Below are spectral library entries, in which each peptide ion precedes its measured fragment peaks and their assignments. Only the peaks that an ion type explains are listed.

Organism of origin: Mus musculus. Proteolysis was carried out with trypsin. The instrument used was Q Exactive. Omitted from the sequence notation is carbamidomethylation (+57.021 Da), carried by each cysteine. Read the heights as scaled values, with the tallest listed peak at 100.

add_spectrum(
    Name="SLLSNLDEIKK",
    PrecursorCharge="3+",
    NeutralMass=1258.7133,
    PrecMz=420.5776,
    MZ=np.array([173.127, 201.122, 129.102, 946.515, 632.357, 202.081, 275.206, 147.112, 859.481, 745.441, 130.086, 358.159, 473.762, 199.179, 200.138, 245.075, 517.336, 388.290, 315.165, 228.133, 242.185, 530.301, 472.200, 614.346, 257.196, 183.112, 929.491, 430.245, 229.117, 297.154, 842.459, 499.323, 465.247, 102.055, 471.240, 314.205, 227.174, 174.086, 928.501]),
    I=np.array([100, 22, 21, 11, 10, 9, 8, 8, 7, 7, 6, 5, 4, 4, 4, 4, 4, 4, 3, 3, 3, 2, 2, 2, 2, 2, 2, 2, 2, 2, 2, 2, 2, 2, 2, 1, 1, 1, 1]),
    ann=["a2", "b2", "y1-H2O", "y8", "y5", "int SN", "y2", "y1", "y7", "y6", "y1-NH3", "int LDE", "y8^2", "int LL-CO", "int NL-CO", "int DE", "y4", "y3", "int LSN", "int NL", "int IK", "y9^2", "int NLDE", "y5-H2O", "y2-H2O", "b2-H2O", "y8-NH3", "y7^2", "int LD", "int LSN-H2O", "y7-NH3", "y4-H2O", "y8-NH3^2", "imm E", "int LDEI", "b3", "int LL", "int SN-CO", "y8-H2O"]
)
Confidence: high

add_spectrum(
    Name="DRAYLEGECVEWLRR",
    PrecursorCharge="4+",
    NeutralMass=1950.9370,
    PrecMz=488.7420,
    MZ=np.array([506.233, 602.794, 175.118, 136.075, 102.054, 509.763, 619.315, 667.314, 478.236, 658.311, 591.322, 343.169, 133.042, 429.747, 315.692, 742.395, 613.357, 159.090, 255.107, 112.086, 272.133, 380.214, 159.075, 574.284, 315.174, 501.247, 243.132, 187.070, 215.137, 347.100, 565.277, 326.142]),
    I=np.array([100, 85, 70, 67, 60, 55, 47, 45, 40, 38, 30, 28, 22, 22, 19, 18, 18, 18, 17, 16, 15, 14, 14, 13, 12, 12, 11, 10, 8, 8, 8, 7]),
    ann=["b4", "y9^2", "y1", "imm Y", "imm E", "y7^2", "b5", "y10^2", "a4", "y10-H2O^2", "a5", "b3", "imm C(cam)", "y6^2", "y4^2", "y5-NH3", "y4-NH3", "imm W", "b2-NH3", "imm R-NH3", "b2", "y5^2", "int EG-CO", "y8^2", "a3", "y7-NH3^2", "int LE", "int EG", "int LE-CO", "int GEC", "y8-H2O^2", "b3-NH3"]
)
Confidence: high

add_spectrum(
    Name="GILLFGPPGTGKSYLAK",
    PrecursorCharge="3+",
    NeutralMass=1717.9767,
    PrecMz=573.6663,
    MZ=np.array([120.080, 143.117, 171.112, 129.102, 559.812, 136.075, 199.180, 1021.564, 284.196, 147.112, 127.086, 588.322, 155.081, 130.086, 157.133, 201.123, 318.180, 218.149, 511.284, 227.175, 233.164, 186.123, 766.446, 185.128, 261.157]),
    I=np.array([100, 60, 47, 44, 38, 38, 31, 29, 28, 24, 24, 17, 16, 15, 13, 13, 13, 11, 11, 10, 9, 6, 6, 6, 3]),
    ann=["imm F", "a2", "b2", "y1-H2O", "y11^2", "imm Y", "int IL-CO", "y10", "b3", "y1", "int GP-CO", "y12^2", "int GP", "y1-NH3", "int LA-CO", "y2-NH3", "int LFG", "y2", "y10^2", "int IL", "int LF-CO", "int GK", "y7", "int LA", "int LF"]
)
Confidence: high

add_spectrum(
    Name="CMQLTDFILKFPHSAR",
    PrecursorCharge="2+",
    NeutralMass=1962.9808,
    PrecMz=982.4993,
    MZ=np.array([120.080, 567.298, 420.135, 714.366, 1431.769, 955.546, 842.457, 110.071, 292.077, 101.070, 1215.697, 1330.740, 175.118, 1068.631, 264.083, 104.053, 233.164, 533.221, 261.159, 973.983, 133.043, 716.385, 550.272, 215.139]),
    I=np.array([100, 34, 30, 21, 20, 15, 13, 12, 12, 11, 10, 9, 9, 9, 8, 7, 7, 6, 6, 5, 5, 3, 3, 3]),
    ann=["imm F", "y5", "b3", "y6", "y12", "y8", "y7", "imm H", "b2", "imm Q", "y10", "y11", "y1", "y9", "a2", "imm M", "int FI-CO", "b4", "int FI", "prec-NH3^2", "a1", "y12^2", "y5-NH3", "int LT"]
)
Confidence: high

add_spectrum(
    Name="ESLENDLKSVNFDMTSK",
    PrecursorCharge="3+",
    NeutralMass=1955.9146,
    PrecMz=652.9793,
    MZ=np.array([129.102, 120.080, 102.055, 1028.467, 159.091, 147.112, 199.070, 466.229, 189.086, 234.143, 842.363, 217.081, 335.189, 130.086, 728.319, 104.052, 581.255, 312.153, 359.118, 578.777, 1156.551]),
    I=np.array([100, 59, 30, 23, 20, 20, 20, 15, 15, 13, 13, 11, 10, 10, 9, 9, 9, 8, 8, 7, 5]),
    ann=["y1-H2O", "imm F", "a1", "y9", "y3-H2O^2", "y1", "b2-H2O", "y4", "a2", "y2", "y7", "b2", "y3", "y1-NH3", "y6", "imm M", "y5", "b3-H2O", "int END", "y10^2", "y10"]
)
Confidence: high